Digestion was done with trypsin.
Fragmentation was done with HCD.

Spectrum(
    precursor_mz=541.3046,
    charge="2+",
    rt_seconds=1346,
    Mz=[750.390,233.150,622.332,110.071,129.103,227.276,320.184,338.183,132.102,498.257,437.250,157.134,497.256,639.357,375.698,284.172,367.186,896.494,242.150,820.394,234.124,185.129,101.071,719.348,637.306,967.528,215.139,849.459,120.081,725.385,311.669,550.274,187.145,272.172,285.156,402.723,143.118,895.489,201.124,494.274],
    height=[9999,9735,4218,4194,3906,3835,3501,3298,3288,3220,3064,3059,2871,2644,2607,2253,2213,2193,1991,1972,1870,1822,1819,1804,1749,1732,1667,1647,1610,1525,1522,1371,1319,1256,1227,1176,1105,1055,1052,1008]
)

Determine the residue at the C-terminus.
Residue: leucine or isoleucine (L/I).

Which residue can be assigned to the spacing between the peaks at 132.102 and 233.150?
Taking the difference yields 101.048, in agreement with threonine (T), residue mass 101.048.

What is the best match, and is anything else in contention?
- LSHVGQQVTL, probability 99%

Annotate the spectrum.
750.390 is b7 | 233.150 is y2 | 622.332 is b6 | 110.071 is H immonium | 338.183 is b3 | 132.102 is y1 | 437.250 is b4 | 375.698 is b7^2 | 367.186 is b7-17^2 | 101.071 is Q immonium | 215.139 is y2-18 | 849.459 is b8 | 311.669 is b6^2 | 285.156 is int(VGQ) | 201.124 is b2 | 494.274 is b5

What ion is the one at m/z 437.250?
The peak at m/z 437.250 belongs to b4, i.e. the first 4 residues (LSHV), charge 1+.

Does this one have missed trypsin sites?
No site was missed.

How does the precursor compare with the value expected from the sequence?
The error is +1.7 ppm, given a calculated m/z of 541.3037.

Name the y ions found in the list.
y1 and y2.